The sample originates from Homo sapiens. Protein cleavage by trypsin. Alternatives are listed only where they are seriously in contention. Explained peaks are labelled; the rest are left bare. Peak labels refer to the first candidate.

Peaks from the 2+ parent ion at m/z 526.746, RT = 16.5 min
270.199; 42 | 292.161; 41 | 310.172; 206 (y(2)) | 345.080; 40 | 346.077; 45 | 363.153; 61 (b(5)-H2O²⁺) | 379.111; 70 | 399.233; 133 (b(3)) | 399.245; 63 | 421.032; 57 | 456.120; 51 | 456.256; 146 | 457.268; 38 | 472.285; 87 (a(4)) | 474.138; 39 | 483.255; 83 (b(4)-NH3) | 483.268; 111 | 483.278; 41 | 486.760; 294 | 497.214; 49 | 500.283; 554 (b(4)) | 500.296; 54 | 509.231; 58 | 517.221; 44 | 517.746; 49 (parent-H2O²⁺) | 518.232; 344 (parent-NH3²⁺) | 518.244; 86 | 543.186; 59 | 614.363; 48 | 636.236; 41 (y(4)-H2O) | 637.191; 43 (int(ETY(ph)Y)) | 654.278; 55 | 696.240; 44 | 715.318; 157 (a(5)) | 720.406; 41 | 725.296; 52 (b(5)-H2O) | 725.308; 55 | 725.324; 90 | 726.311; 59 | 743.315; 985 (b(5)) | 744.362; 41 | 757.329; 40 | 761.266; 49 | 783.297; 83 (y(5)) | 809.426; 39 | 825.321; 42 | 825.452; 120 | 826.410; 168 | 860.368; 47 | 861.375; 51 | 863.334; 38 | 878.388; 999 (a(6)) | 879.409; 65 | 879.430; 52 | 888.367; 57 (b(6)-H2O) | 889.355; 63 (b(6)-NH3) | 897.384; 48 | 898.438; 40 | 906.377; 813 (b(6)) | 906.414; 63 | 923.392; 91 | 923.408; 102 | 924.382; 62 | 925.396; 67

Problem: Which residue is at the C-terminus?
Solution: Lysine, i.e. K.

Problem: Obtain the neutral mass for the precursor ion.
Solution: 1051.477 Da, from (m/z − 1.00728) × 2.

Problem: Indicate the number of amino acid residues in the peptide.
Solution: It contains 7 residues.

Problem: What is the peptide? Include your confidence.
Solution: RLETY(ph)YK
Certainty: 99%
Alternative assignments: -

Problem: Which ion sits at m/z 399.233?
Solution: m/z 399.233 = b(3); the first 3 residues (RLE), charge 1+.